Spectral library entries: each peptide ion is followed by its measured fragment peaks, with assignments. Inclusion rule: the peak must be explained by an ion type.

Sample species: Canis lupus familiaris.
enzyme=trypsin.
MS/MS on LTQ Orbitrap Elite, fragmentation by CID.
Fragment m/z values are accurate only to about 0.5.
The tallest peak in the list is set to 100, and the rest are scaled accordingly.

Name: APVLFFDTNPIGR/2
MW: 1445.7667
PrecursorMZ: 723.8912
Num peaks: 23
268.3 6 b3
363.4 6 b4-H2O
381.3 8 b4
442.4 46 y4
500.5 8 a5
528.4 39 b5
529.3 7 b5 M+1
556.4 15 y5
581.6 18 y10-H2O++
657.6 34 y6
658.4 13 y6 M+1
675.5 24 b6
714.9 26 precursor-H2O++
772.6 70 y7
773.6 23 y7 M+1
790.6 14 b7
902.5 5 y8-NH3
919.6 100 y8
920.7 45 y8 M+1
1066.8 79 y9
1067.8 28 y9 M+1
1180.0 46 y10
1180.8 17 y10 M+1
Assignment confidence: 0.99

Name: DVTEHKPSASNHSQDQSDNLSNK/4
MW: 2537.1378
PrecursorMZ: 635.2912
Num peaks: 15
187.2 6 a2
348.3 4 y3
617.4 38 b17+++
652.5 14 b12++
686.9 15 y12++ or b13-H2O++
690.5 16 y6
691.4 5 y6 M+1
731.3 20 b20+++
775.8 100 y21+++
777.3 13 y7
789.4 5 b7-H2O
905.5 7 y8
914.9 10 y17++
1052.5 7 b10
1235.6 4 y11
Assignment confidence: 0.99